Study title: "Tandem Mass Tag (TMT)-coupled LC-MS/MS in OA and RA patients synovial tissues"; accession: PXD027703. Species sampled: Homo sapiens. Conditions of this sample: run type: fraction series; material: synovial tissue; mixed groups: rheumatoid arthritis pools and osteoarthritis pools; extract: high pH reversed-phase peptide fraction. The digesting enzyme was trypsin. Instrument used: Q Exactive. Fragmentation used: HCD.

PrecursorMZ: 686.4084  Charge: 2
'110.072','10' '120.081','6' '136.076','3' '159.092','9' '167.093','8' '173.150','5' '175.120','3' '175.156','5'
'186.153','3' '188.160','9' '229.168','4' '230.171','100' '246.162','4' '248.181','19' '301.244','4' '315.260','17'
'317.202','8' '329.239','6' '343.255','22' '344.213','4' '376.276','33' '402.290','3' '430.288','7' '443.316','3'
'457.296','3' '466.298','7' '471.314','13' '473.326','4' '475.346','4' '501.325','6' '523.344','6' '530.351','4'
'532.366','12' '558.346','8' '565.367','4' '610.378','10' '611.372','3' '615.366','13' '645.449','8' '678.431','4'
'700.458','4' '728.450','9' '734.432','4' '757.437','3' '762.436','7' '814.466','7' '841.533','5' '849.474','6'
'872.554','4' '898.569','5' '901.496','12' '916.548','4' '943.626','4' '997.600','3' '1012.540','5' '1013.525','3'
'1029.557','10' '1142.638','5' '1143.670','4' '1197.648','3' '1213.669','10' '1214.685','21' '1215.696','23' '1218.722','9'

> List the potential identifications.
[TMT6plex]-IQSGFSFK[TMT6plex] (0.99)

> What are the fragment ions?
120.081 imm F, 230.171 whole tag, 315.260 a_1, 343.255 b_1, 376.276 y_1, 443.316 a_2, 471.314 b_2, 523.344 y_2, 530.351 a_3, 558.346 b_3, 610.378 y_3, 615.366 b_4, 762.436 b_5, 814.466 y_5, 849.474 b_6, 901.496 y_6, 1012.540 y_7-NH3, 1029.557 y_7

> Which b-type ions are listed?
b1, b2, b3, b4, b5 and b6.

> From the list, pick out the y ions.
y1, y2, y3, y5, y6 and y7.

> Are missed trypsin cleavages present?
No missed sites.